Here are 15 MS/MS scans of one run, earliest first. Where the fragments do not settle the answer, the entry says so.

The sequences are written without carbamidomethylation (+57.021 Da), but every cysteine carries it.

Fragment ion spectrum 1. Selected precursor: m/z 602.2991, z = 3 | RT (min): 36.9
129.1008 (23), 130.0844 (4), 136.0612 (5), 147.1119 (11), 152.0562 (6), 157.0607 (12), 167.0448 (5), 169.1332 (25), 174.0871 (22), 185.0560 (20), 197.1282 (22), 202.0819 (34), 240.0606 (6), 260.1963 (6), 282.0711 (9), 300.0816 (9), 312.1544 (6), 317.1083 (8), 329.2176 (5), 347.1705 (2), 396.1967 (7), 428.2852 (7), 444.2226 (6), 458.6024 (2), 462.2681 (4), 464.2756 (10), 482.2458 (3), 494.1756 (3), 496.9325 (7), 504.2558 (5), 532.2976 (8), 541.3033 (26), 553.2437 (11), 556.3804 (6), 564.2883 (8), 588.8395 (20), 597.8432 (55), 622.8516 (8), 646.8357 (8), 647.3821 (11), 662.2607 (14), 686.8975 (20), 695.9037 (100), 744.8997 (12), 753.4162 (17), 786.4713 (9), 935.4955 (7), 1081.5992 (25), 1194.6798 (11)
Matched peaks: y1 +K 147.1119, y2 +L 260.1963, y11^2 646.8357, y13^2 +PV 744.8997, y13^3 496.9325, y15^3 +SD 564.2883, b2 +NS 202.0819, b3 +D 317.1083, y1-H2O 129.1008, y1-NH3 130.0844, y3-H3PO4 329.2176, y4-H3PO4 428.2852, y5-H3PO4 556.3804, y7-H3PO4 786.4713, y8-H3PO4^2 462.2681, y10-H3PO4 1081.5992, y10-H3PO4^2 541.3033, y11-H3PO4 1194.6798, y11-H3PO4^2 597.8432, y12-H3PO4^2 647.3821, y13-H3PO4^2 695.9037, y14-H3PO4^2 753.4162, b2-NH3 185.0560, b3-NH3 300.0816, a2 174.0871, int(PV-CO) 169.1332, int(PV) 197.1282, int(DPV) 312.1544
Peptide candidates:
- NSDPVIGTHTEKVS[+79.9663]LK	99%
PTMs: phosphorylation on S14; Neutral mass: 1803.875 Da

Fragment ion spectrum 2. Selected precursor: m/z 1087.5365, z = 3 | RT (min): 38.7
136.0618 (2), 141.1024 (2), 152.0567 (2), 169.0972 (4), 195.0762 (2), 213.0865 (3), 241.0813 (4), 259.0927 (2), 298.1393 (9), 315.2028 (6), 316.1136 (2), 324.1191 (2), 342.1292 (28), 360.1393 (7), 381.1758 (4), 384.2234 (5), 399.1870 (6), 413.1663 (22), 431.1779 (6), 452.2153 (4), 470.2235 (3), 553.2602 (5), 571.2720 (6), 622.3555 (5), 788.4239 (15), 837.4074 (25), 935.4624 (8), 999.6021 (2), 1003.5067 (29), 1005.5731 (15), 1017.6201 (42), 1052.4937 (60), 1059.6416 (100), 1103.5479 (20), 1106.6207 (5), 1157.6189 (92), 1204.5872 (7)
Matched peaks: no ion series assigned
Peptide candidates: unidentified
Neutral mass: 3259.588 Da

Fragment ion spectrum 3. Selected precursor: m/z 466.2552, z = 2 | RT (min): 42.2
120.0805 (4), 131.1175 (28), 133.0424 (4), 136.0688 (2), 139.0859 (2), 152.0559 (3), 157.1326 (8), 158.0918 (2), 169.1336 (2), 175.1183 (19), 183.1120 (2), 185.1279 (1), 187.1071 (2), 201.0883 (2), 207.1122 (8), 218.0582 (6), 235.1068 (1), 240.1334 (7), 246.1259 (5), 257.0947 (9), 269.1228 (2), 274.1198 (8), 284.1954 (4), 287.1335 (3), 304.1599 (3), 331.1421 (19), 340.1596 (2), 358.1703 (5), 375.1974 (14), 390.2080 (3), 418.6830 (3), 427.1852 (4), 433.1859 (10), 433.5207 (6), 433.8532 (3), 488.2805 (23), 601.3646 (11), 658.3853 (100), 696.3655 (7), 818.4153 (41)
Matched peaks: y1 +R 175.1183, y5 658.3853, y6 +C 818.4153, b2 +IC 274.1198, y1-NH3 158.0918, a2 246.1259, C(cam) immonium 133.0424
Peptide candidates:
- ICLEQLR	40%
Neutral mass: 930.496 Da

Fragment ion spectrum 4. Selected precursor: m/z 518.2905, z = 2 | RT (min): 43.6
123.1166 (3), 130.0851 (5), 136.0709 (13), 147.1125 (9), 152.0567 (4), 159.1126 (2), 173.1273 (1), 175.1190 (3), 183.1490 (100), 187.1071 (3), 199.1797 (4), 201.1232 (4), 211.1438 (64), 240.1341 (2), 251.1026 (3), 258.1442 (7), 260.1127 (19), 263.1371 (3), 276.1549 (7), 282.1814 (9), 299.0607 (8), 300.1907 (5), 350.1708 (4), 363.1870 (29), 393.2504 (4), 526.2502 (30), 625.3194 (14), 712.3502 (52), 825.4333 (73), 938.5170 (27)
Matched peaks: no ion series assigned
Peptide candidates: no peptide assigned
Neutral mass: 1034.566 Da

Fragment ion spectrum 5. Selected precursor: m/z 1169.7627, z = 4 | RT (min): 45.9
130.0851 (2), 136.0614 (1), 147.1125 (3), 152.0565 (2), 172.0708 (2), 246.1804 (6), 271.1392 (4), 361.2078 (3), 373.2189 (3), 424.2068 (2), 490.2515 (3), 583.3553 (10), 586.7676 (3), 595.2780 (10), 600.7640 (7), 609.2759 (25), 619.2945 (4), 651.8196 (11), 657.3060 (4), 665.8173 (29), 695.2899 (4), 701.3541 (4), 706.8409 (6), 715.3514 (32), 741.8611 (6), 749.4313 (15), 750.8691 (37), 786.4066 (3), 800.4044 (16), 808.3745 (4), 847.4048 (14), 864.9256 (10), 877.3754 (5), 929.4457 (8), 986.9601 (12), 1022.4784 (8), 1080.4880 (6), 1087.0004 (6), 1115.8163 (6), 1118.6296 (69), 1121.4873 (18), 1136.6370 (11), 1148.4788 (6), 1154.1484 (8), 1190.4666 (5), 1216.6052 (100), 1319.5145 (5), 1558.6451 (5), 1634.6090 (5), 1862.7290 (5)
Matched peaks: no ion series assigned
Peptide candidates: no confident match
Neutral mass: 4675.022 Da

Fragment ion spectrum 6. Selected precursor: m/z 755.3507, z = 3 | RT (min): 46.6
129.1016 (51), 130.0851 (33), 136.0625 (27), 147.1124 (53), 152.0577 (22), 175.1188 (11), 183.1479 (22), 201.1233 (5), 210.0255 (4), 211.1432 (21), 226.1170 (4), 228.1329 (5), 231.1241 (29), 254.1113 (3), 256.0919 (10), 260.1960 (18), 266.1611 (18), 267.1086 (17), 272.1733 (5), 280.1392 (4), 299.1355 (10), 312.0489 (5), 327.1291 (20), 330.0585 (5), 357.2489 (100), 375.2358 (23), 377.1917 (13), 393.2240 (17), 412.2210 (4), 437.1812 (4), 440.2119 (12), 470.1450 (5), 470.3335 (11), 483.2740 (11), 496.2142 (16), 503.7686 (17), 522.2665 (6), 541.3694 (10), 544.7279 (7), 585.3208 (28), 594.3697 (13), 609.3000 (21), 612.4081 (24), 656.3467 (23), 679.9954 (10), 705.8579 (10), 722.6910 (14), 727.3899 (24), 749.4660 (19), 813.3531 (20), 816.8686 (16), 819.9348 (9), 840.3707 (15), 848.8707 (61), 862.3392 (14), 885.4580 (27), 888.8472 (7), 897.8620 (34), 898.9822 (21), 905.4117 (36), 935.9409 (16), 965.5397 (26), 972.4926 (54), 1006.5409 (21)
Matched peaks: y1 +K 147.1124, y2 +L 260.1960, y3 +P 357.2489, y4 +I 470.3335, y5 +A 541.3694, y6 +A 612.4081, y7 +H 749.4660, y7^2 375.2358, y9 +SE 965.5397, y9^2 483.2740, b2 +KH 266.1611, b14^2 862.3392, b15^2 +A 897.8620, y1-H2O 129.1016, y1-NH3 130.0851, b3-H2O 377.1917, b7-H3PO4^2 437.1812, b9-H3PO4^2 544.7279, b14-H3PO4^2 813.3531, b15-H3PO4^2 848.8707, b15-H2O^2 888.8472, b16-H3PO4^2 905.4117, precursor-H3PO4^3 722.6910, int(IP-CO) 183.1479, int(LS) 201.1233, int(IP) 211.1432, int(NL) 228.1329, int(HE) 267.1086, int(HAA) 280.1392, int(HAAI) 393.2240
Peptide candidates:
- KHEFM[+15.9949]S[+79.9663]DTNLSEHAAIPLK	90%
- KHEFM[+15.9949]SDT[+79.9663]NLSEHAAIPLK	10%
The site of the modification is ambiguous.
PTMs: oxidation on M5 and phosphorylation on S6; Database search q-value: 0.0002; Neutral mass: 2263.030 Da

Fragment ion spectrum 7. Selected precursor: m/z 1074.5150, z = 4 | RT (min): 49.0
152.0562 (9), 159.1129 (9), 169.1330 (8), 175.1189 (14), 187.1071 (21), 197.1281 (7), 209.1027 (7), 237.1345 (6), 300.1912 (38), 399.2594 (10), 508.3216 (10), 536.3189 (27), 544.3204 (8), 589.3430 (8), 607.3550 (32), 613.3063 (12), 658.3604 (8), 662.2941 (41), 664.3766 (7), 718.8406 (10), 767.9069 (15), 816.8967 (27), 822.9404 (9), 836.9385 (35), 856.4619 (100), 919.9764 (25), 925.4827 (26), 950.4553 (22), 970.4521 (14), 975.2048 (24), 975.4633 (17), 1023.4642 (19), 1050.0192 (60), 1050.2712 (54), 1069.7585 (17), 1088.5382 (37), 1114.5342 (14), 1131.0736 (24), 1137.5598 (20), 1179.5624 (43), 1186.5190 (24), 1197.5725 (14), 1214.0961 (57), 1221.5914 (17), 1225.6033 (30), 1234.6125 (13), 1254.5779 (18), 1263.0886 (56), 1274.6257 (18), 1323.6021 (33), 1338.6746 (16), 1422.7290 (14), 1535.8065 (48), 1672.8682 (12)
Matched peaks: y1 +R 175.1189, y4 +QQL 544.3204, y5 +N 658.3604, y7 +PT 856.4619, y8 +S[+79.9663] 1023.4642, y9 +Y 1186.5190, y10^2 +H 662.2941, y11^2 +I 718.8406, y13^2 +PV 816.8967, b2 +SV 187.1071, b3 +L 300.1912, b4 +V 399.2594, b5 +H 536.3189, b6 +A 607.3550, b7 +G 664.3766, b15 1422.7290, b16 +L 1535.8065, b17 +H 1672.8682, b17^2 836.9385, y8-H3PO4 925.4827, y9-H3PO4 1088.5382, y10-H3PO4 1225.6033, y10-H3PO4^2 613.3063, y11-H3PO4 1338.6746, y13-H3PO4^2 767.9069, y20-H3PO4^2 1131.0736, y22-H3PO4^2 1263.0886, b6-H2O 589.3430, b13-NH3 1221.5914, b19-H3PO4^2 919.9764, a2 159.1129, a5 508.3216, precursor-H3PO4^4 1050.0192, int(PV-CO) 169.1330, int(PV) 197.1281, int(HA) 209.1027, int(VH) 237.1345, precursor-H3PO4^4 iso1 1050.2712
Peptide candidates:
- SVLVHAGSQGQSSALLHPS[+79.9663]PTNQQASPVIHYS[+79.9663]PTNQQLR	95%
PTMs: phosphorylation on S19 and phosphorylation on S32; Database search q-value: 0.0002; Neutral mass: 4294.031 Da

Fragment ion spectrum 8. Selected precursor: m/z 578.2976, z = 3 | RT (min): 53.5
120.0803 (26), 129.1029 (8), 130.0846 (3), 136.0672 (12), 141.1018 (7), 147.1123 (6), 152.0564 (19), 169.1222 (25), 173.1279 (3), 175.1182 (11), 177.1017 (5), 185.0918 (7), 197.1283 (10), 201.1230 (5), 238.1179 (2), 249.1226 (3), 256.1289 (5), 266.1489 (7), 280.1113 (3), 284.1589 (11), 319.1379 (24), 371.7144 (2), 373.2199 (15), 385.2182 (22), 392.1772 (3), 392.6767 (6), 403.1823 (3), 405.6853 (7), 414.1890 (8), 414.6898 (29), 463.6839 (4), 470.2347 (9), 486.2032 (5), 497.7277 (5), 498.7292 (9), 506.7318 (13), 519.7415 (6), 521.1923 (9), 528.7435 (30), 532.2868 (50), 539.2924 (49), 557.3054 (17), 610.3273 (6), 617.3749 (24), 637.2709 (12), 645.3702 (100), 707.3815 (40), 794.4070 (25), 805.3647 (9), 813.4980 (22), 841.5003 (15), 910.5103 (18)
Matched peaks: y1 +R 175.1182, y3 +PT 373.2199, y5 +PS[+79.9663] 637.2709, y5^2 319.1379, y7 +PA 805.3647, y7^2 403.1823, b3 +RID 385.2182, b4 +F 532.2868, b5 +I 645.3702, b6^2 +P 371.7144, b7 +V 841.5003, y5-H3PO4 539.2924, y6-H3PO4 610.3273, y7-H3PO4 707.3815, y8-H3PO4 794.4070, b8-H2O 910.5103, a5 617.3749, a7 813.4980, int(SP) 185.0918, int(PV) 197.1283, int(SPA-H2O) 238.1179, int(SPA) 256.1289, int(PAP) 266.1489, int(PVS) 284.1589, F immonium 120.0803
Peptide candidates:
- RIDFIPVSPAPS[+79.9663]PTR	98%
PTMs: phosphorylation on S12; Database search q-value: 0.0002; Neutral mass: 1731.871 Da

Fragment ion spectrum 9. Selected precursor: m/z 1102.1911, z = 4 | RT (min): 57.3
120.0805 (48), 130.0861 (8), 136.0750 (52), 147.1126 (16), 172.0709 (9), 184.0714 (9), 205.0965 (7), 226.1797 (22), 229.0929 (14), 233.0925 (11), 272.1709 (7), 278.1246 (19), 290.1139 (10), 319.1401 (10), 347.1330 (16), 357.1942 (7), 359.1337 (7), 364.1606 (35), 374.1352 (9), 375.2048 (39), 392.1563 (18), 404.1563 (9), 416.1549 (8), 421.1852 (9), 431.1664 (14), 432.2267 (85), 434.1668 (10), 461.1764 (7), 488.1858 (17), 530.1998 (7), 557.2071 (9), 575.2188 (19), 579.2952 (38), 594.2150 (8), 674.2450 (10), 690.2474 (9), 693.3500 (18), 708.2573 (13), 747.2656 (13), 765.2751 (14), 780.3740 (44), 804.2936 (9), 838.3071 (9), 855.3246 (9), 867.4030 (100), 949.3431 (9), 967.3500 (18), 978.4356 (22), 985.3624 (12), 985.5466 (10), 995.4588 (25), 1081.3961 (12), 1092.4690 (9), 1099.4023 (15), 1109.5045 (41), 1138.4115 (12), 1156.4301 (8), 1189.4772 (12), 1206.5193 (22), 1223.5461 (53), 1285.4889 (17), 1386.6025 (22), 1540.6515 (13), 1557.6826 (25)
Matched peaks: no ion series assigned
Peptide candidates: no peptide assigned
Neutral mass: 4404.735 Da

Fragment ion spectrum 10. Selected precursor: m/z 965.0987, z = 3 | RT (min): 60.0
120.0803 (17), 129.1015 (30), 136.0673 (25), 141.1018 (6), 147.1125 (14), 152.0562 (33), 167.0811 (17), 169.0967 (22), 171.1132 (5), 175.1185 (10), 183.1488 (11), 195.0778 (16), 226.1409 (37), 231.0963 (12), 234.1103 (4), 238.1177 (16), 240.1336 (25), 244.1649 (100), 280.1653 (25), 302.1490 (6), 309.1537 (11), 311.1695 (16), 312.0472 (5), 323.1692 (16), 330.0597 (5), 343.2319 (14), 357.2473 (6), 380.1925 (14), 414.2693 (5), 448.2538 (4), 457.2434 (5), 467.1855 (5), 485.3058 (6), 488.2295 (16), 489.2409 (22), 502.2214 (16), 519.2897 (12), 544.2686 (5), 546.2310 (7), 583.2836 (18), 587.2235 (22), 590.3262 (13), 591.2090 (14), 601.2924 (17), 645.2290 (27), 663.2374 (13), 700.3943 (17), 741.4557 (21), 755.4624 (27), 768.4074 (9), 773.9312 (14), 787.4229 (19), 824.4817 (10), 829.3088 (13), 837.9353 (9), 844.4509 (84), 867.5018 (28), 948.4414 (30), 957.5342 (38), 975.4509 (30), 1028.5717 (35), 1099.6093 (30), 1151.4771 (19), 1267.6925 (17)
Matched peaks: y1 +K 147.1125, y2 +P 244.1649, y3 +V 343.2319, y4 +A 414.2693, y5 +A 485.3058, y8 +GSA 700.3943, y9 +S 787.4229, y10 +G 844.4509, y11 +L 957.5342, y12 +A 1028.5717, y13 +A 1099.6093, y15 +PA 1267.6925, b2 +TE 231.0963, b6 663.2374, y1-H2O 129.1015, y18-H3PO4^2 773.9312, b6-H2O 645.2290, b8-H3PO4 829.3088, b11-H3PO4 1151.4771, int(PAA) 240.1336, int(PAAA) 311.1695, int(PPQ) 323.1692, int(PLS[+79.9663]PA) 546.2310, int(PS[+79.9663]PPQ) 587.2235
Peptide candidates:
- TENGTCPS[+79.9663]PPQPLS[+79.9663]PAAALGSGSAAAVPK	95%
PTMs: phosphorylation on S8 and phosphorylation on S14; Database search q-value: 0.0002; Neutral mass: 2892.274 Da

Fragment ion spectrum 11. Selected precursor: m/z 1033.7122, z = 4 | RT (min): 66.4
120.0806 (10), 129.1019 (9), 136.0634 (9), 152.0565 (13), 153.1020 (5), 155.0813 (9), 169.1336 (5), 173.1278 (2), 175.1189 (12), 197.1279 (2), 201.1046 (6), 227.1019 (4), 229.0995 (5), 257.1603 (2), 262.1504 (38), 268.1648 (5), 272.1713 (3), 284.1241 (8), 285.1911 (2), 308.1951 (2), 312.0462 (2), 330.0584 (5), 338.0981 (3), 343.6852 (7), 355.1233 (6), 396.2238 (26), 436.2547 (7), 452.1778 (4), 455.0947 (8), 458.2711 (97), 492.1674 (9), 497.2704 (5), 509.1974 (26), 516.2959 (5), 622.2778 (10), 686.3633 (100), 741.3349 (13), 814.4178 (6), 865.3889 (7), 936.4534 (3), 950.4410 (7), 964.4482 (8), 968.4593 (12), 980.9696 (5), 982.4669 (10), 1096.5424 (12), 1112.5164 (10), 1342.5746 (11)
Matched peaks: y1 +R 175.1189, y2 +S 262.1504, y4 +PV 458.2711, y6 +PM 686.3633, y6^2 343.6852, y7 +Q 814.4178, b3 +[-17.0265]-QNE 355.1233, b4 +P 452.1778, b5 +G 509.1974, b6 +L 622.2778, y10-H3PO4 1112.5164, y12-H3PO4 1342.5746, b3-NH3 338.0981, b5-NH3 492.1674, int(PG) 155.0813, int(PV-CO) 169.1336, int(PV) 197.1279, int(PM-CO) 201.1046, int(EP) 227.1019, int(PM) 229.0995, int(QK) 257.1603, int(PGL) 268.1648, int(EPG) 284.1241, int(PPL) 308.1951, int(PGLQ) 396.2238, int(PPLQ) 436.2547, int(PGLQT) 497.2704, F immonium 120.0806
Peptide candidates:
- [-17.0265]-QNEPGLQTEDVQKPPLQMDNSVFLDDDS[+79.9663]NQPMPVSR	85%
PTMs: cyclisation to pyroglutamate on the N-terminus and phosphorylation on S28; Neutral mass: 4130.820 Da

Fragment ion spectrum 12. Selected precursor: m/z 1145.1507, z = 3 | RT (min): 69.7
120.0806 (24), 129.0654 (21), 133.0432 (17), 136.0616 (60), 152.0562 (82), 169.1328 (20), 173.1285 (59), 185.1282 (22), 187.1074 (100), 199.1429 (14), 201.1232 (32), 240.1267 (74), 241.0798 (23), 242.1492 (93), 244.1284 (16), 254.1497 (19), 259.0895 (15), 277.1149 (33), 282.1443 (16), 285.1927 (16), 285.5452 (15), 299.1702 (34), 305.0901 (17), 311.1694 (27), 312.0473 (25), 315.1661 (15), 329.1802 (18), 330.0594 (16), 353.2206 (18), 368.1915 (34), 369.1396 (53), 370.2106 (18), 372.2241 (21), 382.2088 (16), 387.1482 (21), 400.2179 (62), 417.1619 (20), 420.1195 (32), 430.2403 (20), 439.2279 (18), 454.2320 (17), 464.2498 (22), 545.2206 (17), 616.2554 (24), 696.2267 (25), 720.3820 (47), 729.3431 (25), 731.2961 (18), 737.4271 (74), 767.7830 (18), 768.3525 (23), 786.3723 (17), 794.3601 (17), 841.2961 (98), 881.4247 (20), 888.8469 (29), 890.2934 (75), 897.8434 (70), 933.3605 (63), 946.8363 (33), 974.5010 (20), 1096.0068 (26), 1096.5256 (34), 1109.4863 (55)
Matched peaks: y2 +AP 187.1074, y3 +G 244.1284, y4 +A 315.1661, b4 420.1195, b6 +FE 696.2267, b16^2 890.2934, b17^2 +L 946.8363, b17-H3PO4^2 897.8434, b18-H3PO4^2 933.3605, int(LAG) 242.1492, int(LQG) 299.1702, int(SGC) 305.0901, int(SLAG) 329.1802, int(EEQ-H2O) 369.1396, int(QLQ) 370.2106, int(EEQ) 387.1482, int(GTEE) 417.1619, F immonium 120.0806, C(cam) immonium 133.0432
Peptide candidates:
- DSGCFEGS[+79.9663]ESGRDDAELAGTEEQLQGLSLAGAP	55%
- DSGCFEGSES[+79.9663]GRDDAELAGTEEQLQGLSLAGAP	35%
The site of the modification is ambiguous.
Neutral mass: 3432.430 Da

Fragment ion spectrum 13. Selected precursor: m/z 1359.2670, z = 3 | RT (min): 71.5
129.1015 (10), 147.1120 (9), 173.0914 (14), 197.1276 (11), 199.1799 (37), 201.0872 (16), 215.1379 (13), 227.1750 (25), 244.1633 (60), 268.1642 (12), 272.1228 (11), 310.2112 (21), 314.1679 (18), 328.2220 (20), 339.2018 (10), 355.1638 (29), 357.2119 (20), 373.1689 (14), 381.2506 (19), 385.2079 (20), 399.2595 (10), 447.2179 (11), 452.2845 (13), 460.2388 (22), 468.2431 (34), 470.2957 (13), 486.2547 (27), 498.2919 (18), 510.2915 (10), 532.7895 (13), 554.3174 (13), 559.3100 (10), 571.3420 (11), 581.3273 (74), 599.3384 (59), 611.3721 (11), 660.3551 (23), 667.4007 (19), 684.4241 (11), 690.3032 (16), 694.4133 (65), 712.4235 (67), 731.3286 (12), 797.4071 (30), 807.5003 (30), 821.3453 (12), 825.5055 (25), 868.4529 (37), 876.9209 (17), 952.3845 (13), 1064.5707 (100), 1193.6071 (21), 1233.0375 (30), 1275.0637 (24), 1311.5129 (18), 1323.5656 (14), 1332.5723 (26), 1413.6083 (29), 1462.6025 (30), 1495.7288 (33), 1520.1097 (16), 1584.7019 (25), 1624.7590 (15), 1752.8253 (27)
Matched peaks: y1 +K 147.1120, y2 +P 244.1633, y4 +SE 460.2388, y5 +V 559.3100, y6 +T 660.3551, y7 +H 797.4071, y8 +A 868.4529, y10 +PV 1064.5707, y10^2 532.7895, y11 +E 1193.6071, y14 +SSQ 1495.7288, y17 +GAE 1752.8253, y17^2 876.9209, b2 +LL 227.1750, b3 +T 328.2220, b4 +A 399.2595, b5 +A 470.2957, b6 +E 599.3384, b7 +L 712.4235, b8 +L 825.5055, y1-H2O 129.1015, b3-H2O 310.2112, b4-H2O 381.2506, b5-H2O 452.2845, b6-H2O 581.3273, b7-H2O 694.4133, b8-H2O 807.5003, a2 199.1799, a6 571.3420, a7 684.4241, int(TA) 173.0914, int(PV) 197.1276, int(AE) 201.0872, int(LT) 215.1379, int(PVA) 268.1642, int(AAE) 272.1228, int(AEL) 314.1679, int(LTAA) 357.2119, int(TAAE) 373.1689, int(AAEL) 385.2079
Peptide candidates:
- LLTAAELLLDY[+79.9663]DTGS[+79.9663]EEAEEGAESSQEPVAHTVSEPK	40%
- LLTAAELLLDYDT[+79.9663]GS[+79.9663]EEAEEGAESSQEPVAHTVSEPK	35%
- LLTAAELLLDY[+79.9663]DT[+79.9663]GSEEAEEGAESSQEPVAHTVSEPK	25%
The site of the modification is ambiguous.
Neutral mass: 4074.779 Da

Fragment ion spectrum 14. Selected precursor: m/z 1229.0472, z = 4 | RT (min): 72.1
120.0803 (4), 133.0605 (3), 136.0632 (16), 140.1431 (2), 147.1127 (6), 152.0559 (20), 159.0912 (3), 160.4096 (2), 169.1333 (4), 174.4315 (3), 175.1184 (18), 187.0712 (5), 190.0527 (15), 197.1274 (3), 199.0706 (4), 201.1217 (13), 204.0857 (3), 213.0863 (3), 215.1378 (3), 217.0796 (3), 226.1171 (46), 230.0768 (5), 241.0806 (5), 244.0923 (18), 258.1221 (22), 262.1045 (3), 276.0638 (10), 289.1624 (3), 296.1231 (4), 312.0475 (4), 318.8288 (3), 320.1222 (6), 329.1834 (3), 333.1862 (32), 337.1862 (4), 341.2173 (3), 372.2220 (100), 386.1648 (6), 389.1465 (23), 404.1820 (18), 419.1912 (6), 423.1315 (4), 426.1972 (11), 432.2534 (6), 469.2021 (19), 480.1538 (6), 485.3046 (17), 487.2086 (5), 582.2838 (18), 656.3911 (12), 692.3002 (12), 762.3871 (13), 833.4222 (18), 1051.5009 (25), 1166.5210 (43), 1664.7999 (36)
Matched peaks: no ion series assigned
Peptide candidates: no peptide assigned
Neutral mass: 4912.160 Da

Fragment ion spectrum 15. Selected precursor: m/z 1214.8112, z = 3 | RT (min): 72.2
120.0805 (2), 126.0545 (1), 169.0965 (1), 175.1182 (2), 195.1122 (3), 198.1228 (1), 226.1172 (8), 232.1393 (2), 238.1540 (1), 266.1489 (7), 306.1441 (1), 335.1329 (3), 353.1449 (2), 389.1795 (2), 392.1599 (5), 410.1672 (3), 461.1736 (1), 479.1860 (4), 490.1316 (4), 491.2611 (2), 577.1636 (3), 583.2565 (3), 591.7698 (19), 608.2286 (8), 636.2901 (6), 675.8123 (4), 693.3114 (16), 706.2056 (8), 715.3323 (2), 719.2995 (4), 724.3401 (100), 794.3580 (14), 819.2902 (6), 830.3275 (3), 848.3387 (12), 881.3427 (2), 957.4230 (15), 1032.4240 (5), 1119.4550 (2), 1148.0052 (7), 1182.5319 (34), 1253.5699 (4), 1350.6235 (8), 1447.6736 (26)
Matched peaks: y1 +R 175.1182, y2 +G 232.1393, y5 +PFC 636.2901, y6 +G 693.3114, y7 +T 794.3580, y8 +Y 957.4230, y10 +PQ 1182.5319, y10^2 591.7698, y11 +A 1253.5699, y12 +P 1350.6235, y12^2 675.8123, y13 +P 1447.6736, y13^2 724.3401, y22^2 1148.0052, y10-NH3^2 583.2565, y13-H2O^2 715.3323, b4-H3PO4 353.1449, b5-H3PO4 410.1672, b5-H2O 490.1316, b6-H3PO4 577.1636, b7-H3PO4 706.2056, b8-H3PO4 819.2902, int(PA) 169.0965, int(PP) 195.1122, int(PQ-CO) 198.1228, int(PQ) 226.1172, int(PPA) 266.1489, int(PQY) 389.1795, int(PPAPQ) 491.2611, F immonium 120.0805
Peptide candidates:
- [-17.0265]-QAS[+79.9663]TGS[+79.9663]ELCSPSPGSGSFGEEPPAPQYTGPFCGR	45%
- [-17.0265]-QAST[+79.9663]GS[+79.9663]ELCSPSPGSGSFGEEPPAPQYTGPFCGR	20%
- [-17.0265]-QAS[+79.9663]TGSELCSPS[+79.9663]PGSGSFGEEPPAPQYTGPFCGR	5%
- [-17.0265]-QAS[+79.9663]TGSELCS[+79.9663]PSPGSGSFGEEPPAPQYTGPFCGR	5%
The site of the modification is ambiguous.
Neutral mass: 3641.412 Da

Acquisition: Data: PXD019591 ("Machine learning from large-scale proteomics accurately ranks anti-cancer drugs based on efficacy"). In terms of species, the sample is from Homo sapiens. Urea lysis, trypsin digestion, Oasis HLB desalting, TiO2 phosphopeptide enrichment; LC-MS/MS on Dionex UltiMate 3000 with Q Exactive Plus, 60 min gradient, data-dependent HCD acquisition. Sample conditions: material: cancer cell line. The digesting enzyme was trypsin. The experiment used Q Exactive Plus as its mass spectrometer.